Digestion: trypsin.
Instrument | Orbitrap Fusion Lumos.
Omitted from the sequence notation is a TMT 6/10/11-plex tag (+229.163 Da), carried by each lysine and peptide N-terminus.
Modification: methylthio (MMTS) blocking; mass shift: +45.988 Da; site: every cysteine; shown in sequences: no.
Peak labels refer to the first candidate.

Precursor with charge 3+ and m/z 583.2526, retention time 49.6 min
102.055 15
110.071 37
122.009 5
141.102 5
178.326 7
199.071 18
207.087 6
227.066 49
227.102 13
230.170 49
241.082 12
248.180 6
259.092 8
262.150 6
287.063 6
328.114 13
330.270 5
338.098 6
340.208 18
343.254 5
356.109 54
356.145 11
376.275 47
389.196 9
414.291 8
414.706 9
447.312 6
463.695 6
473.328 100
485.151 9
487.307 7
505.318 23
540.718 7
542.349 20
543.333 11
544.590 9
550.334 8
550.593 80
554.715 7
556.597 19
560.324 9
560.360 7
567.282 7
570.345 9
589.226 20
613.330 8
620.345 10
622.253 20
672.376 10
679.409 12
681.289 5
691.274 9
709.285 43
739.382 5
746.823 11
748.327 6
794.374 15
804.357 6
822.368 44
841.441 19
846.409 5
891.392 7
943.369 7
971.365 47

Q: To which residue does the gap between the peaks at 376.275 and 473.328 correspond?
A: A difference of 97.053 is observed; it matches proline (P), residue mass 97.053.

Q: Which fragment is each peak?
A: y1 (376.28), y2 (473.33), y4^2 (389.20), y5^2 (463.70), b3 (622.25), b4 (709.29), b5 (822.37), b6 (971.37), b7^2 (554.72), y3-H3PO4 (542.35), y4-H3PO4 (679.41), y4-H3PO4^2 (340.21), y5-H3PO4^2 (414.71), b4-H2O (691.27), b5-H2O (804.36), b8-H3PO4^2 (589.23), a4 (681.29), a5 (794.37), a6 (943.37), prec-H3PO4^3 (550.59), internal CH (287.06), imm. E (102.06), imm. H (110.07), cleaved tag (230.17)

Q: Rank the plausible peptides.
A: CNESLCHS[+79.9663]PK
Conf.: very strong

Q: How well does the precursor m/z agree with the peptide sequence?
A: m/z (calc) = 583.2529; error = -0.5 ppm.